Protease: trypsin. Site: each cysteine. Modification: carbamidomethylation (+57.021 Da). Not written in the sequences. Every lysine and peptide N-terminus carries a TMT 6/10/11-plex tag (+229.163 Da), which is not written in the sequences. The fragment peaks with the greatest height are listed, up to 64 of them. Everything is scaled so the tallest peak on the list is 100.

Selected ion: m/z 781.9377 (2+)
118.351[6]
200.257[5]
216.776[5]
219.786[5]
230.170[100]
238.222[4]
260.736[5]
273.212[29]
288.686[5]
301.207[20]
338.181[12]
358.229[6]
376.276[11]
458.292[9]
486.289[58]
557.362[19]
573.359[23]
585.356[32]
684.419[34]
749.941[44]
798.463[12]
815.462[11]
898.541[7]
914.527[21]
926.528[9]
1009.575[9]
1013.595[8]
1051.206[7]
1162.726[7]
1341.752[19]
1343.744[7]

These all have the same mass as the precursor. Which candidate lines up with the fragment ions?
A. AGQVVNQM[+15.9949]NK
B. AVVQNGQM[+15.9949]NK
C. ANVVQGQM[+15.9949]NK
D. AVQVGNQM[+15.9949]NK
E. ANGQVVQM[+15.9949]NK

Option A.

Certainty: 99%
Fragment annotation:
  230.170 cleaved tag
  273.212 a1+
  301.207 b1+
  358.229 b2+
  376.276 y1+
  458.292 a3+
  486.289 b3+
  557.362 a4+
  573.359 y3-CH4SO+
  585.356 b4+
  684.419 b5+
  749.941 p-CH4SO++
  798.463 b6+
  815.462 y5-CH4SO+
  914.527 y6-CH4SO+
  926.528 b7+
  1013.595 y7-CH4SO+